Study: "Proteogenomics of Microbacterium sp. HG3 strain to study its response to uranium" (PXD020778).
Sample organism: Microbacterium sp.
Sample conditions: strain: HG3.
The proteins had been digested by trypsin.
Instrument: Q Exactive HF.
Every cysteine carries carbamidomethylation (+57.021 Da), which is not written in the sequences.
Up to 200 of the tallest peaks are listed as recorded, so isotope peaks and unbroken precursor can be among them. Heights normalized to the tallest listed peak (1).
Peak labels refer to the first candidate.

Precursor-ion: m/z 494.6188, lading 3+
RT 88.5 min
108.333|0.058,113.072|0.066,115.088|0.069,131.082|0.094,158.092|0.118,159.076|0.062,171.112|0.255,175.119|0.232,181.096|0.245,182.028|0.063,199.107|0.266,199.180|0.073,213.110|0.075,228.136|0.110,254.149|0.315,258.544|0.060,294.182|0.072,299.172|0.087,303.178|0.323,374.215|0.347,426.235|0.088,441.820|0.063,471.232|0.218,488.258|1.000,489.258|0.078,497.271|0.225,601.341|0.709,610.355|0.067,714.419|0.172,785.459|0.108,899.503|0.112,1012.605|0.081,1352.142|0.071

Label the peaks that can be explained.
175.119: y1, 303.178: y3, 374.215: y4, 488.258: y5, 601.341: y6, 714.419: y7, 785.459: y8, 899.503: y9, 159.076: b2, 158.092: y1-NH3, 471.232: y5-NH3, 254.149: b3-H2O, 131.082: a2, 171.112: internal PT-CO, 181.096: internal PT-H2O, 199.107: internal PT, 228.136: internal LN, 299.172: internal LNA, 426.235: internal PTLN, 497.271: internal PTLNA, 610.355: internal PTLNAL, 489.258: y5 13C

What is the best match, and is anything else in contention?
ASLPTLNALINAGAR [confident, 99%]

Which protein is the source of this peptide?
Phosphoglycerate kinase (pgk, A0A2T7WLM4, Microbacterium testaceum), residues 40 to 54; it is shared, with other genes numbering 2.

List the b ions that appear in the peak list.
b2.

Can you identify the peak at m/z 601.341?
Assignment for m/z 601.341: y6, i.e. the last 6 residues (INAGAR), charge 1+.

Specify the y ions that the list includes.
y1, y3, y4, y5, y6, y7, y8 and y9.